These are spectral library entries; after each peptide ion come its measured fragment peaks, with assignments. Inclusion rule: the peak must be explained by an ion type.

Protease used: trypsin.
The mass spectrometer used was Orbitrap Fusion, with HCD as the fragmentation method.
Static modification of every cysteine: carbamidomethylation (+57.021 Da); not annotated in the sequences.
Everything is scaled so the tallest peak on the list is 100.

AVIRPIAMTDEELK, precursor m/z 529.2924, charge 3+
143.12 [100.0] "a2"
708.38 [81.5] "y12++"
147.11 [45.7] "y1"
260.20 [45.5] "y2"
721.47 [43.8] "b7"
734.36 [40.2] "y6"
171.11 [35.7] "b2"
633.31 [20.6] "y5"
650.43 [17.3] "b6"
518.28 [14.8] "y4"
865.40 [14.4] "y7"
Assignment confidence: high, 99%

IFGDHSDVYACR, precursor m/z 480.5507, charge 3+
136.08 [100.0] "imm(Y)"
663.78 [97.1] "y11++"
870.38 [95.4] "y7"
233.16 [57.1] "a2"
590.25 [54.1] "y10++"
569.25 [51.8] "y4"
175.12 [49.8] "y1"
783.34 [47.1] "y6"
504.22 [45.4] "y8++"
668.32 [39.6] "y5"
406.19 [34.5] "y3"
654.77 [26.3] "y11-H2O++"
495.22 [21.9] "y8-H2O++"
581.24 [21.1] "y10-H2O++"
310.11 [20.5] "internal GDH"
261.16 [15.4] "b2"
335.15 [14.3] "y2"
Assignment confidence: high, 99%